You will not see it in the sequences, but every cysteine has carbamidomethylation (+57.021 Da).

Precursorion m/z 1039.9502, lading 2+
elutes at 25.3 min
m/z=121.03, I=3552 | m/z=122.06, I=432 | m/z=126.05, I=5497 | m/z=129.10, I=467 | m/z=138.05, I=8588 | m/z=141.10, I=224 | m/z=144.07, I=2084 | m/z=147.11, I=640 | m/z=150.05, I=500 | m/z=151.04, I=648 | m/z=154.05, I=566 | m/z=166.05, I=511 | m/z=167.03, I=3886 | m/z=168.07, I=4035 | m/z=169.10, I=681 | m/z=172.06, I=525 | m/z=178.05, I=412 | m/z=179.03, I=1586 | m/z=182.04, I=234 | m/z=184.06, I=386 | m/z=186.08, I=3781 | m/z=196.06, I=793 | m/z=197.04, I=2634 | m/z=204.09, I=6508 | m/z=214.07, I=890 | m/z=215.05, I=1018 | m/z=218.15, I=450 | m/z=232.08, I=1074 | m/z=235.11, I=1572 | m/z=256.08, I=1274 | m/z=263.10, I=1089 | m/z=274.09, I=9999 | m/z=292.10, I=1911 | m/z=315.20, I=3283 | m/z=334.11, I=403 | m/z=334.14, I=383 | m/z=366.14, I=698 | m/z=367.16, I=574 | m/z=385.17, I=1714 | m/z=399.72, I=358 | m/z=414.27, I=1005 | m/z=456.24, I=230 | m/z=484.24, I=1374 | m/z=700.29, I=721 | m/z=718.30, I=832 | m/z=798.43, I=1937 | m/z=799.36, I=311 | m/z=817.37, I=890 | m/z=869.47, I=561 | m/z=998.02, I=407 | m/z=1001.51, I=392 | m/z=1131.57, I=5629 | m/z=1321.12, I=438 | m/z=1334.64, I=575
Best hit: DFAPAS[Glycan:O-HexNAc1Hex1NeuAc2]EVPAK
How sure: 0.90
PTMs: O-linked sugar of composition HexNAc1Hex1NeuAc2 on S6
Formula: C87H135N15O43
Precursor error: +1.0 ppm
Backbone bonds with an ion: 6 of 10
Precursor neutral mass: 2077.886 Da
Stretches of unproven order: D1-F2, P4-E7
Interpreted peaks: 129.10 is y1-H2O, 138.05 is HexNAc fragment, 141.10 is int AP-CO, 144.07 is HexNAc fragment, 147.11 is y1, 168.07 is HexNAc-2H2O, 169.10 is int AP, 186.08 is HexNAc-H2O, 204.09 is HexNAc, 218.15 is y2, 235.11 is a2, 263.10 is b2, 274.09 is NeuAc-H2O, 292.10 is NeuAc, 315.20 is y3, 334.14 is b3, 366.14 is HexHexNAc, 385.17 is int PASE, 399.72 is y8^2+, 414.27 is y4, 484.24 is int PASEV, 700.29 is b7-H2O, 718.30 is b7, 798.43 is y8, 799.36 is b8-H2O, 817.37 is b8, 869.47 is y9, 1131.57 is Y0, 1334.64 is Y1

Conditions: The material is from Equus caballus. Recorded for this sample: material: synovial fluid; extract: ProteoMiner depleted. Digest: trypsin. MS/MS acquired on Q Exactive.